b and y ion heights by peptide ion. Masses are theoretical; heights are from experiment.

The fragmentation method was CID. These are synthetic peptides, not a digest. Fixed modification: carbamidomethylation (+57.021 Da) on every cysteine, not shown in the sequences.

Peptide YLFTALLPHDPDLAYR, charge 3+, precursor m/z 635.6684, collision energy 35
[814.925,100] <y14^2>
[741.391,23] <y13^2>
[542.265,19] <y9^2>
[655.349,16] <y11^2>
[598.807,13] <y10^2>
[690.867,12] <y12^2>
[277.155,10] <b2>
[596.308,4] <b5>
[424.223,3] <b3>
[709.392,3] <b6>
[871.467,3] <y15^2>
[493.738,2] <y8^2>
[525.271,2] <b4>
[692.351,2] <b12^2>
[734.383,2] <y6>
[822.476,2] <b7>
[1083.522,2] <y9>
[522.303,1] <y4>

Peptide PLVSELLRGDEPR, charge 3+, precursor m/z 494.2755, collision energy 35
[635.841,100] <y11^2>
[586.307,25] <y10^2>
[272.172,18] <y2>
[692.383,12] <y12^2>
[605.327,11] <b11^2>
[211.144,8] <b2>
[540.806,5] <b10^2>
[478.270,4] <y8^2>
[310.213,3] <b3>
[401.214,3] <y3>
[454.782,2] <b8^2>
[542.791,2] <y9^2>
[175.119,1] <y1>

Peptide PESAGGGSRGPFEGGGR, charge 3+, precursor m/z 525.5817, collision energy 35
[674.821,100] <y15^2>
[595.787,28] <y13^2>
[739.343,22] <y16^2>
[631.305,14] <y14^2>
[227.103,10] <b2>
[567.276,5] <y12^2>
[314.135,4] <b3>
[346.183,3] <y4>
[538.765,3] <y11^2>
[385.172,2] <b4>
[615.281,2] <b13^2>
[400.188,1] <b9^2>
[510.254,1] <y10^2>

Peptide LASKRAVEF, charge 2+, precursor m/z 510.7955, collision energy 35
[418.735,100] <y7^2>
[428.256,54] <b8^2>
[454.253,54] <y8^2>
[726.462,54] <b7>
[836.462,46] <y7>
[363.735,23] <b7^2>
[621.336,15] <y5>
[855.505,15] <b8>
[166.086,8] <y1>
[185.128,8] <b2>
[314.200,8] <b6^2>
[627.394,8] <b6>

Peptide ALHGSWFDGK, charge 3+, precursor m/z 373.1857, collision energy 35
[326.664,100] <b6^2>
[466.241,94] <b5>
[319.161,82] <y3>
[233.624,43] <b5^2>
[204.134,41] <y2>
[467.214,37] <y8^2>
[457.711,33] <b8^2>
[652.320,26] <b6>
[400.198,19] <b7^2>
[523.756,8] <y9^2>
[322.187,3] <b3>
[147.113,2] <y1>
[185.128,2] <b2>
[486.222,2] <b9^2>
[379.209,1] <b4>
[398.685,1] <y7^2>

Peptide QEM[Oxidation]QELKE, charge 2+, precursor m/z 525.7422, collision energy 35
[276.155,100] <y2>
[389.239,50] <y3>
[518.282,43] <y4>
[775.329,43] <b6>
[646.341,29] <y5>
[258.108,14] <b2>
[452.216,14] <b7^2>
[662.245,14] <b5>
[793.376,14] <y6>
[259.645,7] <y4^2>
[323.674,7] <y5^2>
[397.192,7] <y6^2>
[405.144,7] <b3>

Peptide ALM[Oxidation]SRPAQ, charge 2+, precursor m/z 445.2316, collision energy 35
[353.171,100] <y6^2>
[705.335,79] <y6>
[558.299,64] <y5>
[575.297,61] <b5>
[315.166,53] <y3>
[743.387,21] <b7>
[185.128,20] <b2>
[409.713,16] <y7^2>
[332.164,15] <b3>
[147.076,10] <y1>
[471.267,9] <y4>
[419.196,7] <b4>
[372.197,3] <b7^2>
[218.114,1] <y2>
[336.679,1] <b6^2>

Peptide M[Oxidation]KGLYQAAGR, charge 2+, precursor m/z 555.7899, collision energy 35
[835.442,100] <y8>
[665.337,48] <y6>
[502.273,21] <y5>
[276.138,19] <b2>
[778.421,19] <y7>
[374.215,14] <y4>
[446.243,14] <b4>
[609.307,8] <b5>
[232.140,5] <y2>
[303.178,5] <y3>
[333.159,5] <b3>
[879.439,5] <b8>
[482.272,3] <y9^2>
[737.365,3] <b6>
[418.225,2] <y8^2>
[808.402,2] <b7>
[963.537,2] <y9>
[936.461,1] <b9>

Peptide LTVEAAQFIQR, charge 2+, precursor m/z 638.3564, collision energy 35
[762.426,100] <y6>
[563.330,98] <y4>
[691.389,91] <y5>
[833.463,73] <y7>
[303.178,57] <y2>
[416.262,57] <y3>
[962.505,56] <y8>
[531.291,49] <y9^2>
[713.383,39] <b7>
[973.535,39] <b9>
[1101.594,38] <b10>
[585.324,30] <b6>
[1061.574,29] <y9>
[860.451,25] <b8>
[443.250,23] <b4>
[514.287,23] <b5>
[417.235,9] <y7^2>
[581.814,9] <y10^2>
[215.139,7] <b2>
[314.207,3] <b3>
[481.756,2] <y8^2>
[1162.621,2] <y10>

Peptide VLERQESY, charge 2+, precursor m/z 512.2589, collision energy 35
[842.437,100] <b7>
[811.358,91] <y6>
[755.405,78] <b6>
[421.722,60] <b7^2>
[182.081,51] <y1>
[269.113,48] <y2>
[213.160,33] <b2>
[682.315,21] <y5>
[626.362,12] <b5>
[498.303,9] <b4>
[462.725,8] <y7^2>
[342.202,7] <b3>
[398.156,7] <y3>
[924.442,6] <y7>
[378.206,5] <b6^2>
[526.214,4] <y4>
[313.685,2] <b5^2>
[341.661,1] <y5^2>
[406.183,1] <y6^2>

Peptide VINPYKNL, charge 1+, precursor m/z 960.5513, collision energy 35
[634.356,100] <y5>
[748.399,53] <y6>
[829.457,49] <b7>
[715.414,28] <b6>
[587.319,16] <b5>
[374.240,11] <y3>
[327.203,5] <b3>
[424.255,4] <b4>
[537.303,4] <y4>
[861.483,4] <y7>